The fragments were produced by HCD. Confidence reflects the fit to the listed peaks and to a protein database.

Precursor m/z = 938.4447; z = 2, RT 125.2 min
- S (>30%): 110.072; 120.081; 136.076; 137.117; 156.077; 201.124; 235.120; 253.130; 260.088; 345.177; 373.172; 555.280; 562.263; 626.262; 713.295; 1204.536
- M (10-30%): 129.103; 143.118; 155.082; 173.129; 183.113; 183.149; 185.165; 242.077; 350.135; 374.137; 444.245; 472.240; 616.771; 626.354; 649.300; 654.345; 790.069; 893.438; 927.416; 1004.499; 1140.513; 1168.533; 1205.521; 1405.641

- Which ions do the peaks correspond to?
  y1 +H 156.08; y2 +P 253.13; y5 +PM[+15.9949]E 626.26; y6 +S 713.30; y10 1204.54; b3 +GSD 260.09; b4 +L 373.17; b5 +V 472.24; y2-H2O 235.12; y5-CH4SO 562.26; b3-H2O 242.08; b6-H2O 555.28; b7-H2O 654.35; a4 345.18; a5 444.25; internal VT-CO 173.13; internal VT-H2O 183.11; internal VT 201.12; internal PM[+15.9949]E 374.14; imm. H 110.07; imm. Y 136.08

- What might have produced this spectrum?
  1) GSDLVTVYNTLSPM[+15.9949]EPH (99%)

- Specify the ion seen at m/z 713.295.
  The signal at m/z 713.295 is annotated y6: the last 6 residues (SPMEPH), charge 1+.